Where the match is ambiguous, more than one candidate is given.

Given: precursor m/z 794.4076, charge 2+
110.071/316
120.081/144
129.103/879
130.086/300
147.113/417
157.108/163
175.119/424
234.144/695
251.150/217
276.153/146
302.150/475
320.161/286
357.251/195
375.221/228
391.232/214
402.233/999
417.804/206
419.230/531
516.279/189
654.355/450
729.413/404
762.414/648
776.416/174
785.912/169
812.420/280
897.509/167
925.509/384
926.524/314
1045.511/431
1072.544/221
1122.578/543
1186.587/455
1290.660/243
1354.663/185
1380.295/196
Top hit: RPISAESAIM[+15.9949]NPASK [very high]
PTMs: oxidation on M10 | Monoisotopic mass: 1586.8086 Da | Precursor mass error: -5.0 ppm | Intensity explained: 51% | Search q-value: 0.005 | Neutral mass: 1586.801 Da
Explained peaks:
- 129.10: y1-H2O
- 130.09: y1-NH3
- 147.11: y1
- 234.14: y2
- 402.23: y4
- 516.28: y5
- 654.36: b6
- 762.41: parent-CH4SO^2+
- 812.42: b8
- 897.51: a9
- 925.51: b9
- 1072.54: b10
- 1186.59: b11
- 1354.66: b13

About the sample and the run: Conditions of this sample: organism: Halichondria panicea; material: dissociated sponge cells. Cleavage enzyme: trypsin. Run on Q Exactive Plus, fragmented with HCD.